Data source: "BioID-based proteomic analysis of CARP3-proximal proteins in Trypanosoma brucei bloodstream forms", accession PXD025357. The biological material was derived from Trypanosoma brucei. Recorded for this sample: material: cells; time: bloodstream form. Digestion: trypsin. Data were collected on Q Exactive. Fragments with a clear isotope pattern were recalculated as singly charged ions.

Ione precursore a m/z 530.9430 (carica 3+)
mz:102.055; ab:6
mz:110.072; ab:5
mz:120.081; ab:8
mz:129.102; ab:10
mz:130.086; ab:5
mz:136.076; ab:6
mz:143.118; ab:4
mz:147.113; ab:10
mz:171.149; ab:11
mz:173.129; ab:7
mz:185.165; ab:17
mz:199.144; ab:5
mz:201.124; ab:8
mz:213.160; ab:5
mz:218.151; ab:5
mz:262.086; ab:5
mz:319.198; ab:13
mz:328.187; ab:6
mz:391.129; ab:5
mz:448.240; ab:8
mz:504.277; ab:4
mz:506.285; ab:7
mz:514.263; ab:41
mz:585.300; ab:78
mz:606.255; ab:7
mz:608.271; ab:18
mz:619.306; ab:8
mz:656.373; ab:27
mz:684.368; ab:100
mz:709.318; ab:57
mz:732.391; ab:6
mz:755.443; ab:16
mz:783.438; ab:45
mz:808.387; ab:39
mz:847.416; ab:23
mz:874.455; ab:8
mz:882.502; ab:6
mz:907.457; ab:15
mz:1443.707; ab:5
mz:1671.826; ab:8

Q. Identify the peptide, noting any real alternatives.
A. RELDAVVVTC(cam)ETAK
Chance of being right: 0.99

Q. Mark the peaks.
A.
102.055	Imm-E
129.102	y1-H2O
130.086	y1-NH3
147.113	y1
171.149	internal VV-CO
199.144	internal VV
201.124	y2-NH3
218.151	y2
262.086	internal TC(cam)
319.198	y3
391.129	internal TC(cam)E
448.240	y4
514.263	b4
585.300	b5
608.271	y5
656.373	a6
684.368	b6
709.318	y6
755.443	a7
783.438	b7
808.387	y7
882.502	b8
907.457	y8

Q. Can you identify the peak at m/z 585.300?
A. Ion b5 is the peak at m/z 585.300: the first 5 residues (RELDA), charge 1+.

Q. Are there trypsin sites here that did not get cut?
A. The missed-cleavage count is 1, with no cut after R1.

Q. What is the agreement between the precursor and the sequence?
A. From the calculated m/z, 530.9434, an error of -0.7 ppm follows.

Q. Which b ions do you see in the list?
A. b4, b5, b6, b7 and b8.